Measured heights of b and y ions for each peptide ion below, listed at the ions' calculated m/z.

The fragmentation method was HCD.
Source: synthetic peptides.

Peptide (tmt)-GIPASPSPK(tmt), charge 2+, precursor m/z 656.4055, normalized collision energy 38
287.192, 74 "b1"
329.210, 2 "y4++"
372.726, 2 "y5++"
376.276, 7 "y1"
400.276, 100 "b2"
456.771, 3 "y7++"
473.328, 72 "y2"
497.328, 3 "b3"
560.361, 7 "y3"
568.366, 12 "b4"
655.398, 18 "b5"
657.413, 44 "y4"
744.445, 17 "y5"
815.482, 5 "y6"
839.482, 6 "b7"
912.535, 46 "y7"

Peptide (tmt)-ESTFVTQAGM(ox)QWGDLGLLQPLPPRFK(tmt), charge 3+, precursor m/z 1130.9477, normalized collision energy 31
359.213, 14 "b1"
376.276, 14 "y1"
437.279, 29 "y5++"
542.347, 43 "y7++"
547.292, 14 "b3"
606.377, 14 "y8++"
694.361, 29 "b4"
793.429, 57 "b5"
804.514, 57 "y12++"
873.551, 43 "y5"
894.477, 29 "b6"
983.577, 14 "y15++"
1022.536, 29 "b7"
1083.688, 100 "y7"
1093.573, 43 "b8"
1150.594, 29 "b9"
1211.746, 29 "y8"
1324.830, 14 "y9"

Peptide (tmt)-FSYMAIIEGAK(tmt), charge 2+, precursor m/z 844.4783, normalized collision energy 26
376.276, 51 "y1"
377.239, 52 "b1"
447.313, 15 "y2"
464.271, 29 "b2"
504.334, 100 "y3"
627.334, 38 "b3"
633.377, 65 "y4"
746.461, 77 "y5"
758.374, 46 "b4"
829.412, 56 "b5"
859.545, 38 "y6"
930.582, 45 "y7"
942.496, 65 "b6"
1055.580, 36 "b7"
1061.623, 30 "y8"
1184.622, 44 "b8"
1224.686, 15 "y9"
1241.644, 7 "b9"
1311.718, 29 "y10"
1312.681, 32 "b10"

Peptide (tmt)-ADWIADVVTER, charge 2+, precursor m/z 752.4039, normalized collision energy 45
175.119, 92 "y1"
301.207, 25 "b1"
304.162, 8 "y2"
405.209, 12 "y3"
416.234, 100 "b2"
504.278, 6 "y4"
602.314, 57 "b3"
603.346, 55 "y5"
715.398, 17 "b4"
718.373, 4 "y6"
786.435, 8 "b5"
901.462, 47 "b6"
1088.573, 8 "y9"

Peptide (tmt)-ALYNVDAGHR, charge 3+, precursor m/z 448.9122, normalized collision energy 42
156.593, 3 "y2++"
175.119, 30 "y1"
185.103, 3 "y3++"
220.622, 2 "y4++"
301.207, 63 "b1"
312.178, 6 "y2"
369.199, 15 "y3"
414.291, 100 "b2"
440.236, 45 "y4"
555.263, 29 "y5"
577.355, 41 "b3"
654.332, 6 "y6"
691.398, 25 "b4"
768.375, 1 "y7"

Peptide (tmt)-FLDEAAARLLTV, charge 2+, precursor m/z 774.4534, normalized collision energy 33
219.134, 16 "y2"
332.218, 2 "y3"
377.239, 50 "b1"
490.323, 24 "b2"
552.306, 44 "b8++"
586.338, 6 "y11++"
601.403, 4 "y5"
605.350, 100 "b3"
608.848, 17 "b9++"
665.390, 43 "b10++"
672.440, 7 "y6"
715.914, 38 "b11++"
734.392, 29 "b4"
743.477, 12 "y7"
805.429, 22 "b5"
814.515, 30 "y8"
876.466, 24 "b6"
943.557, 79 "y9"
947.504, 8 "b7"
1058.584, 26 "y10"
1171.668, 31 "y11"

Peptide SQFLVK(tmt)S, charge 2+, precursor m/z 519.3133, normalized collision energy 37
216.098, 100 "b2"
363.166, 33 "b3"
463.308, 66 "y2"
466.792, 2 "b6++"
476.250, 3 "b4"
562.376, 65 "y3"
675.460, 37 "y4"
822.529, 41 "y5"

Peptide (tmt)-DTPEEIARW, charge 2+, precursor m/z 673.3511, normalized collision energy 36
205.097, 10 "y1"
345.197, 50 "b1"
361.198, 4 "y2"
432.235, 6 "y3"
446.245, 35 "b2"
545.319, 21 "y4"
571.306, 17 "b8++"
672.340, 42 "b4"
674.362, 96 "y5"
801.383, 100 "b5"
803.405, 11 "y6"
900.457, 37 "y7"
914.467, 26 "b6"
985.504, 19 "b7"
1001.505, 57 "y8"

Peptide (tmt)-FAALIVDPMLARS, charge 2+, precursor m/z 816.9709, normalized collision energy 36
333.188, 1 "y3"
377.239, 13 "b1"
446.272, 1 "y4"
448.276, 13 "b2"
519.313, 18 "b3"
632.397, 23 "b4"
674.365, 100 "y6"
745.481, 12 "b5"
764.450, 1 "b12++"
789.392, 1 "y7"
844.549, 5 "b6"
888.461, 2 "y8"
959.576, 27 "b7"
1001.545, 2 "y9"
1114.629, 2 "y10"
1185.666, 2 "y11"
1256.703, 2 "y12"

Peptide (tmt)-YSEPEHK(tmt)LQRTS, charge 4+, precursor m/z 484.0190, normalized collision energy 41
363.199, 6 "y3"
366.891, 6 "y7+++"
393.234, 43 "b1"
480.266, 67 "b2"
481.303, 49 "y6++"
491.257, 10 "y4"
549.833, 62 "y7++"
604.341, 34 "y5"
609.308, 100 "b3"
614.354, 30 "y8++"
662.880, 17 "y9++"
706.361, 6 "b4"
835.404, 27 "b5"

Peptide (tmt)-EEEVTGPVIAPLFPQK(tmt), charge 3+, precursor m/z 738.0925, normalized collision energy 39
301.197, 18 "y3++"
359.213, 4 "b1"
374.731, 5 "y4++"
376.276, 26 "y1"
479.800, 2 "y6++"
488.255, 6 "b2"
504.334, 13 "y2"
601.387, 100 "y3"
617.298, 21 "b3"
716.366, 23 "b4"
748.456, 21 "y4"
817.414, 20 "b5"
861.540, 3 "y5"
874.436, 50 "b6"
958.592, 24 "y6"
971.488, 4 "b7"
1029.629, 3 "y7"
1070.557, 27 "b8"
1183.641, 7 "b9"
1254.678, 7 "b10"

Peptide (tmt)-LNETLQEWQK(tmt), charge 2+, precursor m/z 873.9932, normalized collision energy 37
343.254, 77 "b1"
376.276, 100 "y1"
457.297, 52 "b2"
504.334, 67 "y2"
586.340, 85 "b3"
687.387, 89 "b4"
690.414, 86 "y3"
800.472, 62 "b5"
819.456, 47 "y4"
928.530, 71 "b6"
947.515, 39 "y5"
1057.573, 81 "b7"
1060.599, 23 "y6"
1161.646, 19 "y7"
1243.652, 19 "b8"
1290.689, 9 "y8"
1371.711, 13 "b9"
1404.732, 20 "y9"

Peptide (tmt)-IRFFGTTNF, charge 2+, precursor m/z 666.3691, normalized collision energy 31
166.086, 14 "y1"
280.129, 15 "y2"
343.254, 6 "b1"
381.177, 4 "y3"
397.250, 5 "b4++"
425.760, 5 "b5++"
476.284, 9 "b6++"
499.355, 8 "b2"
526.808, 25 "b7++"
583.830, 100 "b8++"
646.424, 3 "b3"
793.492, 4 "b4"
850.514, 7 "b5"
951.561, 13 "b6"
989.484, 9 "y8"
1052.609, 19 "b7"
1166.652, 14 "b8"